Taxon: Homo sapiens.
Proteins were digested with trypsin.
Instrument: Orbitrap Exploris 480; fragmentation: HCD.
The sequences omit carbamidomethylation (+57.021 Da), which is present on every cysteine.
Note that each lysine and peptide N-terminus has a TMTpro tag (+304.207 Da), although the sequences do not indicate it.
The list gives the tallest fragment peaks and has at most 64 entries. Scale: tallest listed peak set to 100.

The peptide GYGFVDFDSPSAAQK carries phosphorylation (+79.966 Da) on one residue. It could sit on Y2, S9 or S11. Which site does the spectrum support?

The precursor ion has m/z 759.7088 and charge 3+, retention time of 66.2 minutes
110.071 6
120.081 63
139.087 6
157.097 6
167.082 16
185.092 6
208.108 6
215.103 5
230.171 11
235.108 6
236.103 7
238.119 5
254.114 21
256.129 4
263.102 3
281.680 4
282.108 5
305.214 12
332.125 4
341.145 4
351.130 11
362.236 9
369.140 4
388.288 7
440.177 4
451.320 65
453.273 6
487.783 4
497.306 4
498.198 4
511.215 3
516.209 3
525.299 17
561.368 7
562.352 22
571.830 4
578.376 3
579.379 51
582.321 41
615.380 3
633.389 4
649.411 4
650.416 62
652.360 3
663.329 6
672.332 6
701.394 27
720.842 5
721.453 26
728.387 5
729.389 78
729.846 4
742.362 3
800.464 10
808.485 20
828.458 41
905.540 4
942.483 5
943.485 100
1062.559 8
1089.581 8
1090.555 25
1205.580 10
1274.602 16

Localization to S9 is in line with y_6++ at 453.273, y_5+ at 808.485 and y_6+ at 905.540; localization to S11 is not. S9 fits b_3+ at 582.321, b_4+ at 729.389 and b_6+ at 943.485; the alternative, Y2, fails to. Modified at S9: GYGFVDFDS[Phospho]PSAAQK.

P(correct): 0.99
Explained peaks: imm(F) 120.081, internal-PS-CO 157.097, internal-PS-H2O 167.082, internal-PS 185.092, internal-VD 215.103, internal-DF-CO 235.108, internal-PSA-H2O 238.119, internal-PSA 256.129, internal-DF 263.102, y_2-NH3++ 281.680, intact tag 305.214, b_1+ 362.236, y_1+ 451.320, y_6++ 453.273, y_7-H3PO4++ 487.783, a_2+ 497.306, b_2+ 525.299, y_2-H2O+ 561.368, y_2-NH3+ 562.352, y_2+ 579.379, b_3+ 582.321, y_3-NH3+ 633.389, y_3+ 650.416, a_4+ 701.394, y_4+ 721.453, b_4+ 729.389, a_5+ 800.464, y_5+ 808.485, b_5+ 828.458, y_6+ 905.540, b_6+ 943.485, a_7+ 1062.559, y_8-H3PO4+ 1089.581, b_7+ 1090.555, b_8+ 1205.580, b_9-H3PO4+ 1274.602